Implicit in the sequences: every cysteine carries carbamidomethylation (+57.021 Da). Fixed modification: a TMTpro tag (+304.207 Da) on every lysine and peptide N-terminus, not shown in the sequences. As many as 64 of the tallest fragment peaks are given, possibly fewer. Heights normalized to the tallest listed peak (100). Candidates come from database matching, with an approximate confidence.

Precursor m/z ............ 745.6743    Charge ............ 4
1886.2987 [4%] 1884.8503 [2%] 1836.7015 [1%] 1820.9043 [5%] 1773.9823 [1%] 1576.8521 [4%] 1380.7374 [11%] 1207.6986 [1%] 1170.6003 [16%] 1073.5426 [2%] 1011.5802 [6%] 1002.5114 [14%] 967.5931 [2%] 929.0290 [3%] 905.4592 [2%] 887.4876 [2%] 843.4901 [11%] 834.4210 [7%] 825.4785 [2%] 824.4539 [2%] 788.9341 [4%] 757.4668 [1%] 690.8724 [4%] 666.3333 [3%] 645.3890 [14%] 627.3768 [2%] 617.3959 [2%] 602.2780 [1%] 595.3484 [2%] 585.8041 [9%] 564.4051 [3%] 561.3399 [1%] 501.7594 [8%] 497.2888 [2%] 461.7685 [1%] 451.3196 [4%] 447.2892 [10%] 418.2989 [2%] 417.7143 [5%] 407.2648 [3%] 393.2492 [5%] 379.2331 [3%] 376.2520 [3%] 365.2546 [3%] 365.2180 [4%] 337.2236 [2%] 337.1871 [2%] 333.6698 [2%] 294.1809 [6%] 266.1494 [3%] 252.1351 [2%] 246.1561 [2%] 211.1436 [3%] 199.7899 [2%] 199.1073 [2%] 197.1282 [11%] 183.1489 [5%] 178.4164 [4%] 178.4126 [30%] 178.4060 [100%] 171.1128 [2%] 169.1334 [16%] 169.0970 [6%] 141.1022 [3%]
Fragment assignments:
* 246.1561 = y2 +AR
* 666.3333 = y6
* 333.6698 = y6(2+)
* 834.4210 = y8 +PA
* 417.7143 = y8(2+)
* 905.4592 = y9 +A
* 1002.5114 = y10 +P
* 501.7594 = y10(2+)
* 1073.5426 = y11 +A
* 1170.6003 = y12 +P
* 585.8041 = y12(2+)
* 1380.7374 = y14 +PL
* 690.8724 = y14(2+)
* 1576.8521 = y16 +PV
* 788.9341 = y16(2+)
* 376.2520 = b1 +A
* 447.2892 = b2 +A
* 645.3890 = b4 +PT
* 843.4901 = b6 +PT
* 1011.5802 = b8 +PA
* 1207.6986 = b10 +PV
* 627.3768 = b4-H2O
* 825.4785 = b6-H2O
* 617.3959 = a4
* 266.1494 = internal-PAP
* 294.1809 = internal-PVP
* 337.1871 = internal-PAPA
* 365.2180 = internal-PAPV
* 379.2331 = internal-PLPA
* 393.2492 = internal-PVPV
* 407.2648 = internal-PVPL
* 561.3399 = internal-PAPVPV
Candidate sequences:
  AAPTPTPAPVPVPVPLPAPAPAPHGEAR [0.99]
Modifications: only the fixed ones | Chemical formula: C132[13C]7H220N34[15N]2O36 | Precursor mass error: +0.5 ppm | Explained intensity: 43% | Cleavages seen: 15 of 27 | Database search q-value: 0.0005 | Protein: Msx2-interacting protein (SPEN, Q96T58) | Location: 3241-3268 | Neutral mass: 2978.668 Da

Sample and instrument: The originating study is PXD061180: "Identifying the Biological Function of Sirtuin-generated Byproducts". Species sampled: Homo sapiens. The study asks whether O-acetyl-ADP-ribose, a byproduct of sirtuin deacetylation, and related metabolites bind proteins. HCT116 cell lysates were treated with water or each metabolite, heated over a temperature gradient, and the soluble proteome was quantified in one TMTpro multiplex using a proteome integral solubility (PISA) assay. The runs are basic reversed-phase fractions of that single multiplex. Experimental condition: strain: HCT116; material: cell lysate; extract: soluble fraction after 48-58 °C heat gradient; multiplexed treatments: water control, O-acetyl-ADP-ribose, ADP-ribose, nicotinamide, NAD, AMP (1 mM each). Proteins were proteolysed with trypsin. Spectra were recorded on Orbitrap Fusion Lumos using HCD fragmentation.